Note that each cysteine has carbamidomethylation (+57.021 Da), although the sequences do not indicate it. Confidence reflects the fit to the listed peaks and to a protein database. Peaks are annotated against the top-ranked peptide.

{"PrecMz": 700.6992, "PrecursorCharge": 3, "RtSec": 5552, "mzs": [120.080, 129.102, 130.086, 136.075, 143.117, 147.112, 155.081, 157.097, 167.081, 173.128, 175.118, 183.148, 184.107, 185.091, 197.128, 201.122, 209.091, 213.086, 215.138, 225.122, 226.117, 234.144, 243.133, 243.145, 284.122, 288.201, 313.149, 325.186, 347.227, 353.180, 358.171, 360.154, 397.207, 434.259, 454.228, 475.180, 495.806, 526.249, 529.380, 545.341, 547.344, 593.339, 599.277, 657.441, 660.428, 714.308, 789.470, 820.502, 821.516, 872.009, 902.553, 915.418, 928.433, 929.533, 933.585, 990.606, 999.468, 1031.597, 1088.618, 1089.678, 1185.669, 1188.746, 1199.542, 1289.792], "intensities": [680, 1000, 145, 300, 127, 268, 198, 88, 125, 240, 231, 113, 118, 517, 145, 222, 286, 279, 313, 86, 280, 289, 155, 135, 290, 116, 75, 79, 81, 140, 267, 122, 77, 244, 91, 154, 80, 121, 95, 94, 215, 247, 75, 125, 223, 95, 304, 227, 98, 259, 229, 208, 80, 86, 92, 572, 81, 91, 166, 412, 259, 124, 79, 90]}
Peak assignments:
| m/z | ion |
|---|---|
| 147.112 | y1 |
| 234.144 | y2 |
| 347.227 | y3 |
| 434.259 | y4 |
| 547.344 | y5 |
| 660.428 | y6 |
| 789.470 | y7 |
| 902.553 | y8 |
| 1031.597 | y9 |
| 1088.618 | y10 |
| 1185.669 | y11 |
| 593.339 | y11++ |
| 213.086 | b2 |
| 360.154 | b3 |
| 475.180 | b4 |
| 915.418 | b8 |
| 129.102 | y1-H2O |
| 130.086 | y1-NH3 |
| 526.249 | b10-H2O++ |
| 185.091 | a2 |
| 284.122 | int(PGE) |
| 313.149 | int(PSQ) |
| 397.207 | int(PGEL) |
| 120.080 | immonium F |
Putative peptide: DPFDKPSQPGELEILSISK
Reliability: very strong
Modifications: none | Formula: C94H150N22O32 | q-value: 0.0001 | Order not fixed by the main ion series: D1-P2, K5-Q8

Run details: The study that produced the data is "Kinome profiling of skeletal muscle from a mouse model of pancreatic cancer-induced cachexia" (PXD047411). The specimen is from Mus musculus. The study examines how pancreatic cancer-induced cachexia changes the active kinome of skeletal muscle. Mice received orthotopic pancreatic cancer cells or a sham surgery. Quadriceps muscle was collected when tumour-bearing mice showed cachexia and was profiled by kinase inhibitor bead enrichment and LC-MS/MS. Sample details: strain: C57BL/6J; material: quadriceps muscle; extract: multiplexed kinase inhibitor bead enrichment. The proteins were cleaved with trypsin. Data were collected with HCD fragmentation on Q Exactive HF.